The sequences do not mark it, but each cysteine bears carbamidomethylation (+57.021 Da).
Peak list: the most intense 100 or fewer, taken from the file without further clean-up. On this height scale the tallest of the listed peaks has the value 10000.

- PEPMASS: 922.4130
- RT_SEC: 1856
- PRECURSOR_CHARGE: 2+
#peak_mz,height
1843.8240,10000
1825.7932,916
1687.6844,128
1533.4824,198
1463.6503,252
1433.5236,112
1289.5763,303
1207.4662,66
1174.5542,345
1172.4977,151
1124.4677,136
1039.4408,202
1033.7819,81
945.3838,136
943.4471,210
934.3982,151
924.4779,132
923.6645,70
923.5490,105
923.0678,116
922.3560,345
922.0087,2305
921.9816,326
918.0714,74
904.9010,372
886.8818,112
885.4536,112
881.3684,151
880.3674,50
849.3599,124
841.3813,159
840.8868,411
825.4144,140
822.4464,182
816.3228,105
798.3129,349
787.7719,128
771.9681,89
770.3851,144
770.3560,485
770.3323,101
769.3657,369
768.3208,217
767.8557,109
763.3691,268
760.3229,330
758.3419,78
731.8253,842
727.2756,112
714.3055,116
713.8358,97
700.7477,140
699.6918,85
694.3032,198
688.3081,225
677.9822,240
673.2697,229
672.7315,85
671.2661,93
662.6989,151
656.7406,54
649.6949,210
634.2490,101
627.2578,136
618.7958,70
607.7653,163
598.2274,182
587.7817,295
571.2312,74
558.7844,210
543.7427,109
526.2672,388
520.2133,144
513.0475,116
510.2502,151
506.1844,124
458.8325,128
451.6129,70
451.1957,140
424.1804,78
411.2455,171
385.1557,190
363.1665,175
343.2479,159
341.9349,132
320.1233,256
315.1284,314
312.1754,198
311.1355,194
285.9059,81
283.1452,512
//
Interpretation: YFASSDGSFIDQDVHR (99%)
Elemental formula: C81H114N22O28
Mass error: -3.2 ppm
Backbone bonds with an ion: 9 of 15
Ion assignments: 312.1754: y2 | 411.2455: y3 | 526.2672: y4 | 769.3657: y6 | 688.3081: y12++ | 731.8253: y13++ | 840.8868: y15++ | 311.1355: b2 | 671.2661: b6 | 758.3419: y14-H2O++ | 451.1957: b4-H2O | 1172.4977: b11-H2O | 283.1452: a2 | 841.3813: y15++ M+1

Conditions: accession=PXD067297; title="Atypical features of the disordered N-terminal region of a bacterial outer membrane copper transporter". Species: Caulobacter vibrioides NA1000. Conditions of this sample: strain: NA1000; medium: PYE. The digestion used trypsin. Tandem mass spectra were obtained on timsTOF Pro.